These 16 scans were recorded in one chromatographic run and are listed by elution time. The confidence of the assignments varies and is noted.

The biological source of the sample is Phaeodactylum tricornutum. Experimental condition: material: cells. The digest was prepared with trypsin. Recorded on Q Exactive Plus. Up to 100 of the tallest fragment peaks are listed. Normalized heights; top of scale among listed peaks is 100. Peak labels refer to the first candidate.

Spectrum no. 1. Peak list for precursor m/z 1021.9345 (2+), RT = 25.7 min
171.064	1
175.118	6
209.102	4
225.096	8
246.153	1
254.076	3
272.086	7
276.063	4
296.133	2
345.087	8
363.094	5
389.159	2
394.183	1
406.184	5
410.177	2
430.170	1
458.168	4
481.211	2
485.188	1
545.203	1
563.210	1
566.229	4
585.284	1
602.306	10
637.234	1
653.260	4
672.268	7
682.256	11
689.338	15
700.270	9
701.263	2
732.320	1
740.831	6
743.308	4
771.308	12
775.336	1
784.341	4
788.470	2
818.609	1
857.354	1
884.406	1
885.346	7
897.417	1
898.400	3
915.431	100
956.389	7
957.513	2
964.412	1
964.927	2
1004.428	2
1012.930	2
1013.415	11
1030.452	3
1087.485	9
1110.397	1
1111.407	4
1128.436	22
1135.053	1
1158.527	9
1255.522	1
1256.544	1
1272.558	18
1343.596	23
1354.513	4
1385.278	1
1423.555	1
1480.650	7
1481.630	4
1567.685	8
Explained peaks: none made
Rank 1: unknown

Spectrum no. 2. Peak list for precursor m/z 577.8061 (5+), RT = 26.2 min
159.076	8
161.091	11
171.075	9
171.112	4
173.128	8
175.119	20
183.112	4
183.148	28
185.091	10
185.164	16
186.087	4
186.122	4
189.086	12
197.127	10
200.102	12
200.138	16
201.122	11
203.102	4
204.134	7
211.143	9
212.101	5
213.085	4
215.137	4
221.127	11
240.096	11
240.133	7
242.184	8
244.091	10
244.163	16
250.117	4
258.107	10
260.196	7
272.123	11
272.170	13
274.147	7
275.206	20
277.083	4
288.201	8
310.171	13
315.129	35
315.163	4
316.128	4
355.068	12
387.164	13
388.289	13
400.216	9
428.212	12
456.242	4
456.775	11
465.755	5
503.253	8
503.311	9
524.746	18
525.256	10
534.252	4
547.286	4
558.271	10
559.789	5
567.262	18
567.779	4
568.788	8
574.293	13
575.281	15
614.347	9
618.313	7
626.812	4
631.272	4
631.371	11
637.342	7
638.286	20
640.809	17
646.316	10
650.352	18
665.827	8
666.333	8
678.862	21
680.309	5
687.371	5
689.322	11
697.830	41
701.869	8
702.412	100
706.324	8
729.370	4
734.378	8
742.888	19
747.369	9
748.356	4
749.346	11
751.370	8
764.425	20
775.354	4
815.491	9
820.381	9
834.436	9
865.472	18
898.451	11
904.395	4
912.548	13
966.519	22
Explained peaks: none made
Rank 1: none found

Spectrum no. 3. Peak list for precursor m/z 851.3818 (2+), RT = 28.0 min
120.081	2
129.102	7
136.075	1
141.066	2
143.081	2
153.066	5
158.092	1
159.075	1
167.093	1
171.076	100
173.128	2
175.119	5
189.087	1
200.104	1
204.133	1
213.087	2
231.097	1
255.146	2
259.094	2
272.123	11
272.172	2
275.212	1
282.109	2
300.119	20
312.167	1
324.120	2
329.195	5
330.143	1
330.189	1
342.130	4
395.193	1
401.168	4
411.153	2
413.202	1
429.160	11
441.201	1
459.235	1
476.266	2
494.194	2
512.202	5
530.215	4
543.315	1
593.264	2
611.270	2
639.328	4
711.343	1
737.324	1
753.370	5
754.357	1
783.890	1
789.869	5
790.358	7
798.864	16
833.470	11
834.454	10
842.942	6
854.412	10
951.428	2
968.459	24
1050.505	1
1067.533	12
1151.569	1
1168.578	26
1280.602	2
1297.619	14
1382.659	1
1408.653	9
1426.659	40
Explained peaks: none made
Rank 1: none found

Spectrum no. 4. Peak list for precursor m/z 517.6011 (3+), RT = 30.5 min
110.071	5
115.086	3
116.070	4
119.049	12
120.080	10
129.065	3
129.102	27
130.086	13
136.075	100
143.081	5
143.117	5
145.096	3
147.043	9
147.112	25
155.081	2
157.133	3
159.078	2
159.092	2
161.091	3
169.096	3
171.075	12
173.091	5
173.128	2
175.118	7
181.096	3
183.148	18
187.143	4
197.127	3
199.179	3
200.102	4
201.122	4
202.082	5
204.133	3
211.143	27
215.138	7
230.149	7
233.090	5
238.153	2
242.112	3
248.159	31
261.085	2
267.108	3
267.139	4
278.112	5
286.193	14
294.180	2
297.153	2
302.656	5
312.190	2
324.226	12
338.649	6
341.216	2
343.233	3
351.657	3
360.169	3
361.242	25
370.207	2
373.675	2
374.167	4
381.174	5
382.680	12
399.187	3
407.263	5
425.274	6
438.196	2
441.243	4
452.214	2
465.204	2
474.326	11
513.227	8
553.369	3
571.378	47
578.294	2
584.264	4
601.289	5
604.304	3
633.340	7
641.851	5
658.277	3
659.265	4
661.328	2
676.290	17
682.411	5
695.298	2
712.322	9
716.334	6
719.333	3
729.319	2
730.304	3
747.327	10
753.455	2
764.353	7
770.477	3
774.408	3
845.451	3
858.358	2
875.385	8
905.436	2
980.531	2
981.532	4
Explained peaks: none made
Rank 1: none found

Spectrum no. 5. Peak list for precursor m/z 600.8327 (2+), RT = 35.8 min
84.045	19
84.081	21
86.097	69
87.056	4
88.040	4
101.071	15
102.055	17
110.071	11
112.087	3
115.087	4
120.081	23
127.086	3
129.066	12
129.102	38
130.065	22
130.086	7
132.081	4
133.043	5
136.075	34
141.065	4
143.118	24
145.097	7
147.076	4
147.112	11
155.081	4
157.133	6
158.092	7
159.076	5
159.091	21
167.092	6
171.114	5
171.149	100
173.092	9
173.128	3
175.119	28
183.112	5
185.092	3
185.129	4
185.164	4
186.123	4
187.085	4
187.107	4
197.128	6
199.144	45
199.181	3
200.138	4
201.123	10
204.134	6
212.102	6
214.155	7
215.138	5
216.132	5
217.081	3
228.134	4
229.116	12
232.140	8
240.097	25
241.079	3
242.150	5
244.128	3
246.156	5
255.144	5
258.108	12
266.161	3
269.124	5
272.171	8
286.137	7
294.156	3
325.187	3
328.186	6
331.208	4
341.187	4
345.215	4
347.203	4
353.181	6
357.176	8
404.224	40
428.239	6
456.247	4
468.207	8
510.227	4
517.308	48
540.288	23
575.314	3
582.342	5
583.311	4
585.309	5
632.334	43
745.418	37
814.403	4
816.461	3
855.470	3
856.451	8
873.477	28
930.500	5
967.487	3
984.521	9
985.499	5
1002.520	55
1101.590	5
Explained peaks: none made
Rank 1: unassigned

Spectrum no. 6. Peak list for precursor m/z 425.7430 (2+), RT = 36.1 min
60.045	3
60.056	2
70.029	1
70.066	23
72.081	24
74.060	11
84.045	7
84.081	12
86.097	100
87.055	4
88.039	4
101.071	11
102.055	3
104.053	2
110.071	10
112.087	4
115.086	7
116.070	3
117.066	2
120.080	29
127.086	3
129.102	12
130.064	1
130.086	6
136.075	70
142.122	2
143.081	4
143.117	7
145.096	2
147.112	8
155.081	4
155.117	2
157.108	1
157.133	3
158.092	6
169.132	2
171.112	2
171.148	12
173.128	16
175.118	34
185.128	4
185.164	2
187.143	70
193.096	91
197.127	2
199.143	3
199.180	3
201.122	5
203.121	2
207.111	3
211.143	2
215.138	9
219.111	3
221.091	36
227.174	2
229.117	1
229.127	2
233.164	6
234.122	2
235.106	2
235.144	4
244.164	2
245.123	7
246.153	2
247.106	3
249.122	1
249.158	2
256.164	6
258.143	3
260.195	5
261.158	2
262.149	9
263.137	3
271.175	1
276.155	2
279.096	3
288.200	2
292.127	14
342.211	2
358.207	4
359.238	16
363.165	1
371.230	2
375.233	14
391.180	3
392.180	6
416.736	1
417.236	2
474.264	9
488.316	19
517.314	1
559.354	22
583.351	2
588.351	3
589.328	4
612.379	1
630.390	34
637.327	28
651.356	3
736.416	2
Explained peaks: 175.118 -> y1 +R, 262.149 -> y2 +S, 375.233 -> y3 +L, 488.316 -> y4 +I, 249.122 -> b2 +FT, 363.165 -> b3 +N, 589.328 -> b5 +IL, 157.108 -> y1-H2O, 158.092 -> y1-NH3, 245.123 -> y2-NH3, 358.207 -> y3-NH3, 416.736 -> parent-H2O²⁺, 60.045 -> immonium S, 74.060 -> immonium T, 86.097 -> immonium L/I, 87.055 -> immonium N, 112.087 -> immonium R-NH3, 120.080 -> immonium F
Rank 1: FTNILSR - low, 45%

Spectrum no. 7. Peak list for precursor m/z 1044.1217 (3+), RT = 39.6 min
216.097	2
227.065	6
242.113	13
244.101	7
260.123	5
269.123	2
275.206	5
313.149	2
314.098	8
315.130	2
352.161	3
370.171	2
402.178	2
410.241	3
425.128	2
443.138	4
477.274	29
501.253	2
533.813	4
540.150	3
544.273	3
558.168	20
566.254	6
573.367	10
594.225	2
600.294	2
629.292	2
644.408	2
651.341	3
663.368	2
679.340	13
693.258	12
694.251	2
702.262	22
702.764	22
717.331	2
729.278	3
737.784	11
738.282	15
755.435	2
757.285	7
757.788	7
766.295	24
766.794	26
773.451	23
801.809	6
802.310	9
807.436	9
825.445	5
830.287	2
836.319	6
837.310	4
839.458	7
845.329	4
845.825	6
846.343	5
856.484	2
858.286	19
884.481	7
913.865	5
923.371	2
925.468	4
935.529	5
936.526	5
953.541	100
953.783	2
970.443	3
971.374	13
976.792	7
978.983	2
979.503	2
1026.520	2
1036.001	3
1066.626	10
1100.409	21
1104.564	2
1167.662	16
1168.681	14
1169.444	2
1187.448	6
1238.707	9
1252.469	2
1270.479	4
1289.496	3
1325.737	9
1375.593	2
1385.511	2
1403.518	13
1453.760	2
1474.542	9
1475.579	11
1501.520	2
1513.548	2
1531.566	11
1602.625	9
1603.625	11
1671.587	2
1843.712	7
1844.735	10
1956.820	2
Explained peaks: 260.123 -> b3 +STA, 1403.518 -> b13, 1474.542 -> b14 +A, 1531.566 -> b15 +G, 679.340 -> y12-NH3²⁺, 242.113 -> b3-H2O, 1385.511 -> b13-H2O, 1513.548 -> b15-H2O
Rank 1: STATTDNFSASC[Carbamidomethyl]C[Carbamidomethyl]AGPQAPLQRC[Carbamidomethyl]C[Carbamidomethyl]GGVTR - low, 45%

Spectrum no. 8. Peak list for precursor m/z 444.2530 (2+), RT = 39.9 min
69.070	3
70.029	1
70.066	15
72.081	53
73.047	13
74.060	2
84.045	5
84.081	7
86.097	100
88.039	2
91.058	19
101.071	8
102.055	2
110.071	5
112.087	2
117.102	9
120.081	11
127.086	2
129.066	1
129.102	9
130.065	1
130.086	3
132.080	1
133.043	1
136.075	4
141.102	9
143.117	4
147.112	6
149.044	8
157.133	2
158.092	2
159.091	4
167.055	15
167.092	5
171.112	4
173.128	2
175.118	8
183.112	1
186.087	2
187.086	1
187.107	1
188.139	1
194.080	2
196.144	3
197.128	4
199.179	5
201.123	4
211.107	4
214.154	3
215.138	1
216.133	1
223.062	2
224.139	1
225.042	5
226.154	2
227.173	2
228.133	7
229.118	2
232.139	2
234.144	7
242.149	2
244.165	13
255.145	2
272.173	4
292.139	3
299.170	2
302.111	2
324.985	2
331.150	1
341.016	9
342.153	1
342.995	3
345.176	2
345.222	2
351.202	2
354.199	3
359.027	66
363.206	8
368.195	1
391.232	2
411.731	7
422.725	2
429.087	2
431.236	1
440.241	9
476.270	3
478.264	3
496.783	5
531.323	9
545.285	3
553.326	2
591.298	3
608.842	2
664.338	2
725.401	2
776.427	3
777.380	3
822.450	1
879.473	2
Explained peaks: none made
Rank 1: none found

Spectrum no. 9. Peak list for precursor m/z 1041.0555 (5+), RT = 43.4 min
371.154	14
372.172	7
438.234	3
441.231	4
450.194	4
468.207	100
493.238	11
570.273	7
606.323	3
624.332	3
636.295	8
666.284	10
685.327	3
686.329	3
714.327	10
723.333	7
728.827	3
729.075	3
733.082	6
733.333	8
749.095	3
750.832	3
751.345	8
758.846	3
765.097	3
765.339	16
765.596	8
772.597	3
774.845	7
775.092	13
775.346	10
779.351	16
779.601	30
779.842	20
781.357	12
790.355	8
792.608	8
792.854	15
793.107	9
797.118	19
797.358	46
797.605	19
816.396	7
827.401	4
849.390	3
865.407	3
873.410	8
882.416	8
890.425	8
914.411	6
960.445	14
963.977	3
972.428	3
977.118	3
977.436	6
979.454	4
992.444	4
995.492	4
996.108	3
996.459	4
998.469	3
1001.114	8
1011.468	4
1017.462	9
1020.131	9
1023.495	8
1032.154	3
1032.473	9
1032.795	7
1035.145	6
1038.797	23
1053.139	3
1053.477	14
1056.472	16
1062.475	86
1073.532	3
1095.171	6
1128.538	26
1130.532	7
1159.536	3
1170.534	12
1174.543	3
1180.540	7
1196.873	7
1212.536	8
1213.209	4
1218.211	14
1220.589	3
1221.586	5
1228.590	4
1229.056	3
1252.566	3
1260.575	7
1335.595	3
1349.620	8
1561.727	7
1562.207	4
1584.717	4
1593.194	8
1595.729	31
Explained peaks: none made
Rank 1: no peptide assigned

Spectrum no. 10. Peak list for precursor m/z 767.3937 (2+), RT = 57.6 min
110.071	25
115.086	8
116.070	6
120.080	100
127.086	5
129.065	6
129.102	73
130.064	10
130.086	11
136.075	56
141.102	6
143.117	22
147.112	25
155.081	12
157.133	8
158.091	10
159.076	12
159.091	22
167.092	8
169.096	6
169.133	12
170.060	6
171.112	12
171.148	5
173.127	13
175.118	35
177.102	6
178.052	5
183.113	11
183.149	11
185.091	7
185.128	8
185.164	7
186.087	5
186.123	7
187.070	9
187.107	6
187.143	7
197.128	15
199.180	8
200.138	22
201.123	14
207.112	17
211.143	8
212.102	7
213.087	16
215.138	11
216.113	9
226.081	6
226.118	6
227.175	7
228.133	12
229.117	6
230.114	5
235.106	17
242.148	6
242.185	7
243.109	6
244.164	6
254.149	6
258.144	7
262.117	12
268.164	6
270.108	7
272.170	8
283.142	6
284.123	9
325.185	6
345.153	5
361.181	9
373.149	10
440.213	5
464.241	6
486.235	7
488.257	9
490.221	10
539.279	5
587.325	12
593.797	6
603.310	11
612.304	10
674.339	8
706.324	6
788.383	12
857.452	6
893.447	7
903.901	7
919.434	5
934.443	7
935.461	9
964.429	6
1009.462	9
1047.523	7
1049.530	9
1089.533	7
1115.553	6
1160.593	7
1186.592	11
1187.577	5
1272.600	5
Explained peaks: none made
Rank 1: unknown

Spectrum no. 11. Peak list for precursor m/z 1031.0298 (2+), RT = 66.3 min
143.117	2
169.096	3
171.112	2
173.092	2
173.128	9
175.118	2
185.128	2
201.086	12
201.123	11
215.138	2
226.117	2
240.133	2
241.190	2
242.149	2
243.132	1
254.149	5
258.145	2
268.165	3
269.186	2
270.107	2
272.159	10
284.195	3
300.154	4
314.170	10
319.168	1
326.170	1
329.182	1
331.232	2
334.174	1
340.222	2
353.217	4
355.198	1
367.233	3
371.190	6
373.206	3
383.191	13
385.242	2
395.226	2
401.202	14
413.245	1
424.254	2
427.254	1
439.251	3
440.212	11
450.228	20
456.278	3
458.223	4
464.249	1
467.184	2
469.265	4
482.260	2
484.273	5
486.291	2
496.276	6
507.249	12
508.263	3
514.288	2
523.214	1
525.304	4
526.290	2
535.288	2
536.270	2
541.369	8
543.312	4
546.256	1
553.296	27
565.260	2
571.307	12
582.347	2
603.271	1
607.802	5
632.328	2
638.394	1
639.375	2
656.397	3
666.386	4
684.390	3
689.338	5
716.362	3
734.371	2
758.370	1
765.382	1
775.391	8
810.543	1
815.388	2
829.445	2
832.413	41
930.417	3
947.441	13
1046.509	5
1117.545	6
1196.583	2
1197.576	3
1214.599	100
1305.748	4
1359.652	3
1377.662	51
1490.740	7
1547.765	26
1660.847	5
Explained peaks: none made
Rank 1: unidentified

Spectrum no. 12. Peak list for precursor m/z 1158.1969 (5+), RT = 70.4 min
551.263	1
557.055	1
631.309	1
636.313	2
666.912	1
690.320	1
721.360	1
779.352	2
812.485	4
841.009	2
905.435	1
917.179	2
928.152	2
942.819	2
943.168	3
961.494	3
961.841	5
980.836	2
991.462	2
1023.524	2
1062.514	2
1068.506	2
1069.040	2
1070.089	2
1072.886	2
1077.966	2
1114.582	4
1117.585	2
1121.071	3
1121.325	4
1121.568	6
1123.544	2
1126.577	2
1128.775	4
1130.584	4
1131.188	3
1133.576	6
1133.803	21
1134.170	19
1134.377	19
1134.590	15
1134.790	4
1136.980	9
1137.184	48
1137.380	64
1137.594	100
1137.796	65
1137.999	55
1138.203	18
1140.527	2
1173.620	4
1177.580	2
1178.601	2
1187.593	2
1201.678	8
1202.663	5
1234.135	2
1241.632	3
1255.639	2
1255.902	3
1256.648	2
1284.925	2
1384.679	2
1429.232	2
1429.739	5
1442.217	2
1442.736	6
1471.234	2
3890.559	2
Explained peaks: none made
Rank 1: no confident match

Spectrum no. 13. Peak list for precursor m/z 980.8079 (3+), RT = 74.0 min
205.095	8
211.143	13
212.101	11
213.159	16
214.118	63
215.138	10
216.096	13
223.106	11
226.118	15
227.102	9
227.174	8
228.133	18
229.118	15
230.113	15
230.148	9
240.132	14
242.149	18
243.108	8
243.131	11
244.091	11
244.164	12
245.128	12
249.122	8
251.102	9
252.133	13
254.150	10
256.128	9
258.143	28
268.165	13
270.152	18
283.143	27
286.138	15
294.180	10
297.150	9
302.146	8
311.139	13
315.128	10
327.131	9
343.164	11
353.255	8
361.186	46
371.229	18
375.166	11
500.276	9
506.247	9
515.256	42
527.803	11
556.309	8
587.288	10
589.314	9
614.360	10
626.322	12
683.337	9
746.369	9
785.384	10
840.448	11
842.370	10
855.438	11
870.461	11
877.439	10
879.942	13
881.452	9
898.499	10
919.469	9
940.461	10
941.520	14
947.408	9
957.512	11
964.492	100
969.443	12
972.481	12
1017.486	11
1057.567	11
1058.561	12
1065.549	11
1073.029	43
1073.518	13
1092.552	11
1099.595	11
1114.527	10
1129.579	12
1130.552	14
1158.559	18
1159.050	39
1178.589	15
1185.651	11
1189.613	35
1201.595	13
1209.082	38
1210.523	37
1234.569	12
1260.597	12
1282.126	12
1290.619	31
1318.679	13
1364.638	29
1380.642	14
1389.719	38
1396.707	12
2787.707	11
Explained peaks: 941.520 -> y8, 527.803 -> y9²⁺ +L, 964.492 -> y16²⁺, 1158.559 -> y20²⁺, 1209.082 -> y21²⁺ +T, 1290.619 -> y22²⁺ +Y, 214.118 -> b2 +NV, 361.186 -> b3 +F, 270.152 -> y4-NH3²⁺, 506.247 -> b4-H2O, 240.132 -> int VTG-H2O, 258.143 -> int VTG, 286.138 -> int DGI, 371.229 -> int LVTG
Rank 1: NVFYTGDTDGILC[Carbamidomethyl]EWDLVTGQPQRR - high, 90%
Molecular formula: C128H194N36O42S; Share of listed intensity explained: 27%; Bonds covered: 7 of 24; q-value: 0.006

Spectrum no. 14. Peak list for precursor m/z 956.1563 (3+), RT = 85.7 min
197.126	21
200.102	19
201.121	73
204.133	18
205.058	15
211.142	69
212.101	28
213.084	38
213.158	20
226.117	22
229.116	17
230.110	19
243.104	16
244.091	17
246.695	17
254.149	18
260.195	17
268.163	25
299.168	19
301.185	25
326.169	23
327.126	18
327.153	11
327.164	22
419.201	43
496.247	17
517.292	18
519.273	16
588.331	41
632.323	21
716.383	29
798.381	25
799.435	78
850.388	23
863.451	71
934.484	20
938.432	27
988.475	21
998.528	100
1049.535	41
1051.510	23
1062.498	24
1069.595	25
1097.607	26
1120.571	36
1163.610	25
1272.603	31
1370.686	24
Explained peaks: none made
Rank 1: unknown

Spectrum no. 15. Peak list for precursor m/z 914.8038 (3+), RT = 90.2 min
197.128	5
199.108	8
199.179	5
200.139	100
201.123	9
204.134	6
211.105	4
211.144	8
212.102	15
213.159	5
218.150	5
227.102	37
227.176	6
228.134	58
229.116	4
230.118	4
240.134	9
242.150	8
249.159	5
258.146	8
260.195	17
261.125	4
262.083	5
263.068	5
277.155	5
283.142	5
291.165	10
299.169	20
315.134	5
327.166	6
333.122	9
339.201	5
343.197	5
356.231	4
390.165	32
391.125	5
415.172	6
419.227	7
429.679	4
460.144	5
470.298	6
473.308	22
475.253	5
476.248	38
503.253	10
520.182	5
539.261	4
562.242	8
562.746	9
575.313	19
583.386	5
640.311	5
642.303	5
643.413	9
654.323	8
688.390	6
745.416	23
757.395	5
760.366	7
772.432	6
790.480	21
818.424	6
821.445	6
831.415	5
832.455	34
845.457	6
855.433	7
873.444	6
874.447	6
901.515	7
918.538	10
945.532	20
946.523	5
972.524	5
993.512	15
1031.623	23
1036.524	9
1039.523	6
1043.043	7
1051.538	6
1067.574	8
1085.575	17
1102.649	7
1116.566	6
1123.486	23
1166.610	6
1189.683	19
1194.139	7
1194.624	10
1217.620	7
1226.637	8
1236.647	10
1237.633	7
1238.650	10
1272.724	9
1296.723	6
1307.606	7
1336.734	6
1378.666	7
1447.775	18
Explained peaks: none made
Rank 1: no reliable match

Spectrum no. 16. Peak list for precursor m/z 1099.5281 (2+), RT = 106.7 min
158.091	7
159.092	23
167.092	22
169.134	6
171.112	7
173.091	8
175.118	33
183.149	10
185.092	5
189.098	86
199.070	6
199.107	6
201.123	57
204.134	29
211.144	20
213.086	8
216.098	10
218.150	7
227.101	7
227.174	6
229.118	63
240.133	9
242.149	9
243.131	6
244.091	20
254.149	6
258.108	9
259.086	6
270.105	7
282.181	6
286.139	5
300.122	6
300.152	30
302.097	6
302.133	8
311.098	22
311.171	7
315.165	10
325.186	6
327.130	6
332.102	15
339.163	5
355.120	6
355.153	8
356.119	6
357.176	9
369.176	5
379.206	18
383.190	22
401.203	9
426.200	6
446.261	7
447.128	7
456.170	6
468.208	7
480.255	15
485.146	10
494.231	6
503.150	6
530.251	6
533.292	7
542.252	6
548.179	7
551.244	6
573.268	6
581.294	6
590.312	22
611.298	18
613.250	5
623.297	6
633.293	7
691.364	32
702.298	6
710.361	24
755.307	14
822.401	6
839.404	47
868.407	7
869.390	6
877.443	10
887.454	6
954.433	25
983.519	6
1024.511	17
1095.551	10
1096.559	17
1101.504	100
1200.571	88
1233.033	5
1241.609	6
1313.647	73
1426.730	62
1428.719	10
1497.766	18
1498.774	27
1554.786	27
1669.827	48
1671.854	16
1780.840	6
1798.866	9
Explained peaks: none made
Rank 1: none found